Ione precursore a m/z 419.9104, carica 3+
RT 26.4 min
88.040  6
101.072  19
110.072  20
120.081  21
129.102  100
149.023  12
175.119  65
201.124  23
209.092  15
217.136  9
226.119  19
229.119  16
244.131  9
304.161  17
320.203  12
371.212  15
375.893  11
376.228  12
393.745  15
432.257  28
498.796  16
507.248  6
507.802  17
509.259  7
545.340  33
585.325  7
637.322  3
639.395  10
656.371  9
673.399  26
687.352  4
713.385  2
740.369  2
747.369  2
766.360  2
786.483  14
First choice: DKEVIQLKER
Est. probability: 98%
Could also be: none in contention
Modified residues: none
Elemental formula: C54H96N16O18
Mass error: +0.4 ppm
From protein: Chromosome-associated kinesin KIF4 (Kif4, P33174)
Location: 670-679
Protein's organism: Mus musculus
Observed mass: 1256.709 Da
Identified fragments:
88.040 a1
101.072 immonium Q
175.119 y1
201.124 int. EV-CO
226.119 b2-H2O
229.119 int. EV
244.131 b2
304.161 y2
393.745 y6++
432.257 y3
498.796 y8-H2O++
507.802 y8++
545.340 y4
585.325 b5
656.371 y5-NH3
673.399 y5
713.385 b6
786.483 y6

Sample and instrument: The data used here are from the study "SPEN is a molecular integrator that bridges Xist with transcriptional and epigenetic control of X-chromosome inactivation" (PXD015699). Biological source: Mus musculus. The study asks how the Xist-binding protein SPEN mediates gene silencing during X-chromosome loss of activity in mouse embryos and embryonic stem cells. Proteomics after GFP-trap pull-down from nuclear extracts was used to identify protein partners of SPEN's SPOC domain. Sample details: material: nuclear extract; extract: GFP-trap immunoprecipitate. Protein cleavage by trypsin. Setup: Q Exactive HF-X, HCD.